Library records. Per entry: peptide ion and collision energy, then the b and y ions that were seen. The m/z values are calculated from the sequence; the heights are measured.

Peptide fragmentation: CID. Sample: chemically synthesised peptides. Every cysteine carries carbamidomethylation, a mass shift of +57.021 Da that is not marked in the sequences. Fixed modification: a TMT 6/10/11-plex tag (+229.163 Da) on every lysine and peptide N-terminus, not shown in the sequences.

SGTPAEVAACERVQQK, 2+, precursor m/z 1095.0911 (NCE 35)
[374.224 3] [b2]
[376.276 22] [y1]
[475.271 19] [b3]
[504.334 9] [y2]
[624.340 6] [y8++]
[632.393 12] [y3]
[643.361 12] [b5]
[659.859 6] [y9++]
[709.393 12] [y10++]
[729.864 6] [b12++]
[731.461 19] [y4]
[772.404 47] [b6]
[773.914 12] [y11++]
[779.398 9] [b13++]
[809.433 6] [y12++]
[843.428 28] [b14++]
[857.959 34] [y13++]
[871.472 34] [b7]
[887.562 44] [y5]
[907.457 31] [b15++]
[908.483 16] [y14++]
[936.994 38] [y15++]
[942.509 28] [b8]
[1013.547 50] [b9]
[1016.605 100] [y6]
[1173.577 9] [b10]
[1176.636 22] [y7]
[1247.673 22] [y8]
[1302.620 16] [b11]
[1318.710 31] [y9]
[1417.778 41] [y10]
[1458.721 9] [b12]
[1546.821 9] [y11]
[1557.789 16] [b13]
[1617.858 6] [y12]
[1685.848 9] [b14]
[1714.911 69] [y13]
[1813.906 12] [b15]
[1815.958 6] [y14]
[1872.980 12] [y15]

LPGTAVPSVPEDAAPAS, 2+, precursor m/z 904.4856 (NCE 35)
[274.140 7] [y3]
[343.254 6] [b1]
[345.177 2] [y4]
[416.214 1] [y5]
[598.376 2] [b4]
[669.413 6] [b5]
[757.336 93] [y8]
[768.482 98] [b6]
[856.405 2] [y9]
[865.534 2] [b7]
[952.567 1] [b8]
[1040.490 86] [y11]
[1051.635 100] [b9]
[1139.558 4] [y12]
[1210.595 1] [y13]
[1277.730 2] [b11]
[1392.757 1] [b12]
[1463.794 3] [b13]
[1465.717 12] [y16]
[1534.831 37] [b14]

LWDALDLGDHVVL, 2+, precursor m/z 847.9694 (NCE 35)
[330.239 2] [y3]
[343.254 3] [b1]
[376.719 3] [y7++]
[467.298 1] [y4]
[529.334 1] [b2]
[639.346 2] [y6]
[644.361 10] [b3]
[683.354 92] [b10++]
[715.398 3] [b4]
[732.888 89] [b11++]
[752.430 6] [y7]
[782.422 100] [b12++]
[828.482 3] [b5]
[943.509 18] [b6]
[980.541 2] [y9]
[1051.578 4] [y10]
[1056.593 11] [b7]
[1113.614 2] [b8]
[1228.641 15] [b9]
[1352.684 1] [y12]
[1365.700 21] [b10]
[1464.768 1] [b11]